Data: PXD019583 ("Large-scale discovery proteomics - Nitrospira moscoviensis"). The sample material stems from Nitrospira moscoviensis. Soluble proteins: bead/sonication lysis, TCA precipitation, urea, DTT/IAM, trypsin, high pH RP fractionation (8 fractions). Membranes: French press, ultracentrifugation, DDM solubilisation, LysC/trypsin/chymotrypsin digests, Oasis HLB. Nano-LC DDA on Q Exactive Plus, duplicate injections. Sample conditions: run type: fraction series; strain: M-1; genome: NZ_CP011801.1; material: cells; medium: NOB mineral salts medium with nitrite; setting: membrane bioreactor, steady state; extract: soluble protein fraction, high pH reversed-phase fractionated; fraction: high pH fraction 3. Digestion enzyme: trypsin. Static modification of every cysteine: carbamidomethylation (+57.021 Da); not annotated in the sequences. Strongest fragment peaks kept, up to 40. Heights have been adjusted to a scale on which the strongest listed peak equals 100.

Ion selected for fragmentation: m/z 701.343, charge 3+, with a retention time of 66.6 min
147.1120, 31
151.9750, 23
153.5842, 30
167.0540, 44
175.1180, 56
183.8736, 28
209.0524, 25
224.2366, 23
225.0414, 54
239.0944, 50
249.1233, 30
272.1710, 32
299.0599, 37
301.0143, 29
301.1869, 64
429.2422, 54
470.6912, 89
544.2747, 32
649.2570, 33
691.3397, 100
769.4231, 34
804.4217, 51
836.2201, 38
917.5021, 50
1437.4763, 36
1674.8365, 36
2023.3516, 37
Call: EFKDAHDDVQLIFDGAGPK, 0.90
Mods: none; Chemical formula: C94H140N24O31; Calculated monoisotopic mass: 2101.0116 Da; Share of listed intensity explained: 44%; Bond coverage: 7 of 18; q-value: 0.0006; Protein: DsrE family protein (NITMOv2_4227, A0A0K2GI45); Location: 30-48; Protein's organism: Nitrospira moscoviensis
Fragment matches: 147.11 = y1+, 249.12 = a2+, 301.19 = y3+, 429.24 = y5+, 470.69 = b8-H2O++, 544.27 = y6+, 691.34 = y7+, 804.42 = y8+, 917.50 = y9+